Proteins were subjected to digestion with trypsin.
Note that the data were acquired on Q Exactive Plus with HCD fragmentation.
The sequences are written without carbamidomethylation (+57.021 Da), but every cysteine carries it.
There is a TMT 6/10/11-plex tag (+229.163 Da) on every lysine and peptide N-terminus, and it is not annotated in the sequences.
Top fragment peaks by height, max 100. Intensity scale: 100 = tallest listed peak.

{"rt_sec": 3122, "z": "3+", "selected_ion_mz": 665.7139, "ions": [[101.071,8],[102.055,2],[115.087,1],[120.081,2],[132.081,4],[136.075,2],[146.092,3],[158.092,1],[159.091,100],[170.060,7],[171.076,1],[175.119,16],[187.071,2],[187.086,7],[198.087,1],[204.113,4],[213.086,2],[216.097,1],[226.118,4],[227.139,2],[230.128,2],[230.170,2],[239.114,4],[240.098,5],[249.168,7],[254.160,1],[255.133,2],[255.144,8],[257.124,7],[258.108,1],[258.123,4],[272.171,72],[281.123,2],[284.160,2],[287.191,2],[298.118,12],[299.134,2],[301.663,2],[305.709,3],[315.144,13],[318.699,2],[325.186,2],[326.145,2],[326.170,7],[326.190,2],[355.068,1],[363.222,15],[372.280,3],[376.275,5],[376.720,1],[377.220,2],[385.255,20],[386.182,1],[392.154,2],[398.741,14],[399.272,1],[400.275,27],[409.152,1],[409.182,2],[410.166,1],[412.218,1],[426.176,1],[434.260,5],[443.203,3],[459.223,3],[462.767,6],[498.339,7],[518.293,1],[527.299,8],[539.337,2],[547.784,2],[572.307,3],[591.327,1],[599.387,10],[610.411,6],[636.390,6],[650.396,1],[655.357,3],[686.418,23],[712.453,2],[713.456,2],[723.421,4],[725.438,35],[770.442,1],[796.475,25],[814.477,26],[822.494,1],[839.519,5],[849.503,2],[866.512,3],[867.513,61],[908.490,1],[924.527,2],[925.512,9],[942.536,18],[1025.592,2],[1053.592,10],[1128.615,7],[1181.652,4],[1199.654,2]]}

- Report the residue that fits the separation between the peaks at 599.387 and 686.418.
  Here the gap is 87.031, a match for serine (S) with its residue mass of 87.032.

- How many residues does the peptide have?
  16 residues long.

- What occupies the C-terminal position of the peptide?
  R, arginine.

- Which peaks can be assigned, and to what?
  {"y1 +R": 175.119, "y2 +P": 272.171, "y3 +I": 385.255, "y4 +L": 498.339, "y5 +T": 599.387, "y6 +S": 686.418, "y7 +Q": 814.477, "y8 +Q": 942.536, "y9 +W": 1128.615, "y10 +A": 1199.654, "b1 +G": 287.191, "b2 +L": 400.275, "b4 +PL": 610.411, "b5 +D": 725.438, "b6 +A": 796.475, "b7 +A": 867.513, "b8 +W": 1053.592, "b9 +Q": 1181.652, "y1-NH3": 158.092, "y2-H2O": 254.160, "y2-NH3": 255.144, "y7-H2O++": 398.741, "y8-H2O": 924.527, "y8-NH3": 925.512, "y8-H2O++": 462.767, "y10-H2O++": 591.327, "b7-H2O": 849.503, "a2": 372.280, "a7": 839.519, "a8": 1025.592, "int. DA": 187.071, "int. QS-H2O": 198.087, "int. QS": 216.097, "int. AW-CO": 230.128, "int. QQ": 257.124, "int. DAA": 258.108, "int. AW": 258.123, "int. WQ": 315.144, "int. PLD": 326.170, "int. AWQ": 386.182, "int. WQQ": 443.203, "immonium Q": 101.071, "immonium W": 159.091, "whole tag": 230.170}

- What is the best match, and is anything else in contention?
  GLPLDAAWQQSTLIPR
Confidence in the match: 99%

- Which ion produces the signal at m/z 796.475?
  m/z 796.475 represents b6, namely the first 6 residues (GLPLDA), charge 1+.